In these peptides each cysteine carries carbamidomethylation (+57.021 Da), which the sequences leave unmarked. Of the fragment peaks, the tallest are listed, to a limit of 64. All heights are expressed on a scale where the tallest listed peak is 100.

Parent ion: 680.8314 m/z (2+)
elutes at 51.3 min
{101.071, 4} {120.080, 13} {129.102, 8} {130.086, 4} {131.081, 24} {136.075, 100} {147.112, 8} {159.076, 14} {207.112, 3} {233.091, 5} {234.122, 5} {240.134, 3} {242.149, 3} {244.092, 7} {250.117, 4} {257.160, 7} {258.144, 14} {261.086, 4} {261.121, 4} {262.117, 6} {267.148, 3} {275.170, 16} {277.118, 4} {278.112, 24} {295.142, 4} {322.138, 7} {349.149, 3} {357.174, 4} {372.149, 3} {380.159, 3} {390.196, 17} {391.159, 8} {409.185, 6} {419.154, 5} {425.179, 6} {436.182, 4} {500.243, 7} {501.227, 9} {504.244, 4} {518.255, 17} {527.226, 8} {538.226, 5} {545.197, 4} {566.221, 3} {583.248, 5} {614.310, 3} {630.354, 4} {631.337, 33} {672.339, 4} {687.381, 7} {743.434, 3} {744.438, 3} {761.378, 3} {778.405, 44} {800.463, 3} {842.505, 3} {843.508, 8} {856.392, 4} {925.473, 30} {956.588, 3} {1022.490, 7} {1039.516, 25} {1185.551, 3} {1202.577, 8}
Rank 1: SAYNFFLQDQK 99%
Mods: none
Chemical formula: C63H89N15O19
Theoretical neutral mass: 1359.6459 Da
Error: +1.7 ppm
Matched intensity: 85%
Backbone bonds with an ion: 9 of 10
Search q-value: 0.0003
Source protein: High mobility group protein B1-like (LOC116304372, A0A6P8IS26)
Position in protein: 17-27
Residues whose order the peaks leave open: S1-A2
Peak annotations:
| m/z | ion |
|---|---|
| 101.071 | Imm-Q |
| 120.080 | Imm-F |
| 129.102 | y1-H2O |
| 130.086 | y1-NH3 |
| 131.081 | a2 |
| 136.075 | Imm-Y |
| 147.112 | y1 |
| 159.076 | b2 |
| 234.122 | int(NF-CO) |
| 242.149 | int(LQ) |
| 244.092 | int(QD) |
| 250.117 | int(YN-CO) |
| 257.160 | y2-H2O |
| 258.144 | y2-NH3 |
| 262.117 | int(NF) |
| 267.148 | int(FF-CO) |
| 275.170 | y2 |
| 278.112 | int(YN) |
| 295.142 | int(FF) |
| 322.138 | b3 |
| 349.149 | int(AYN) |
| 357.174 | int(LQD) |
| 372.149 | int(QDQ) |
| 390.196 | y3 |
| 409.185 | int(NFF) |
| 419.154 | b4-NH3 |
| 425.179 | int(YNF) |
| 436.182 | b4 |
| 500.243 | y4-H2O |
| 501.227 | y4-NH3 |
| 504.244 | int(FLQD) |
| 518.255 | y4 |
| 566.221 | b5-NH3 |
| 583.248 | b5 |
| 614.310 | y5-NH3 |
| 631.337 | y5 |
| 761.378 | y6-NH3 |
| 778.405 | y6 |
| 925.473 | y7 |
| 1022.490 | y8-NH3 |
| 1039.516 | y8 |
| 1185.551 | y9-NH3 |
| 1202.577 | y9 |

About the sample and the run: Species sampled: Actinia fragacea. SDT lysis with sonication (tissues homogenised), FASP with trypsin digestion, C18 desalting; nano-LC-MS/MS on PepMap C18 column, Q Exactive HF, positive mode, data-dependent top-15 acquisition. Sample details: extract: SDT buffer protein extract, trypsin digest. The protease used was trypsin. Data were collected on Q Exactive HF.